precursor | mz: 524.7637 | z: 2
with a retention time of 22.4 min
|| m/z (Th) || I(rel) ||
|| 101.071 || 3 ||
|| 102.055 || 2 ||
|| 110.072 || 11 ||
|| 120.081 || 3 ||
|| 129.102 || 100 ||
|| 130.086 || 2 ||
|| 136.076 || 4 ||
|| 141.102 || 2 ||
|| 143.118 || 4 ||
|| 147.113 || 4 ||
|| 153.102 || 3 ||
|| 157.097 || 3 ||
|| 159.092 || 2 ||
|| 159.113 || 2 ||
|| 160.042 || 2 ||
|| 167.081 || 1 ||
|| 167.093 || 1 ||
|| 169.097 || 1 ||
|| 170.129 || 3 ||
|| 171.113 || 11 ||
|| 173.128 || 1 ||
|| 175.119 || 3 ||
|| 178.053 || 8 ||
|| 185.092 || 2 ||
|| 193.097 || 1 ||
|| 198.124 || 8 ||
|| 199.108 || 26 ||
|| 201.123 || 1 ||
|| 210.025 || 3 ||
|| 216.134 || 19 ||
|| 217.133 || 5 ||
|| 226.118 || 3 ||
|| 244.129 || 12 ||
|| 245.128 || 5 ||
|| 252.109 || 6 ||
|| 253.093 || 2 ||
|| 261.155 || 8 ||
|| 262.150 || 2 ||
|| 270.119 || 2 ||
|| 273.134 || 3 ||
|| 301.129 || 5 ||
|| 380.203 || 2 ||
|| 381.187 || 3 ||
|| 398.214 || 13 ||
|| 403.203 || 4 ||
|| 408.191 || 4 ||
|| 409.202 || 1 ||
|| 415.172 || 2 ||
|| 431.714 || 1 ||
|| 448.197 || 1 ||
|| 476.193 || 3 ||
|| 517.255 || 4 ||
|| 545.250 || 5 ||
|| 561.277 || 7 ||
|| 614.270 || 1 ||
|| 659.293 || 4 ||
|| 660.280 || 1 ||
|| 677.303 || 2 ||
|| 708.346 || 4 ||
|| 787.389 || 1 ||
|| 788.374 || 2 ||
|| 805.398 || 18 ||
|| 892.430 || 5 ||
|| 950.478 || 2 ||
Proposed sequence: [+57.0215]-VSPFYHNK - 0.85
Precursor error: -0.9 ppm | Observed mass: 1047.513 Da
Explained peaks: imm H at 110.072, imm F at 120.081, a_1 at 129.102, y_1-NH3 at 130.086, imm Y at 136.076, y_1 at 147.113, b_1 at 157.097, int(SP-H2O) at 167.081, int(SP) at 185.092, a_2 at 216.134, int(PF-CO) at 217.133, b_2-H2O at 226.118, b_2 at 244.129, int(PF) at 245.128, int(HN) at 252.109, y_2 at 261.155, int(YH-CO) at 273.134, int(YH) at 301.129, y_3-H2O at 380.203, y_3-NH3 at 381.187, y_3 at 398.214, y_6^2+ at 403.203, int(PFY) at 408.191, int(YHN) at 415.172, int(FYH) at 448.197, int(PFYH) at 545.250, y_4 at 561.277, int(PFYHN) at 659.293, y_5 at 708.346, b_6 at 788.374, y_6 at 805.398, y_7 at 892.430

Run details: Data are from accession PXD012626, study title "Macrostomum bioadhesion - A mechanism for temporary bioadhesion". The sample was taken from Macrostomum lignano. Recorded for this sample: strain: DV1; material: adhesive footprints. The proteins were cleaved with trypsin. These are HCD spectra acquired on Q Exactive.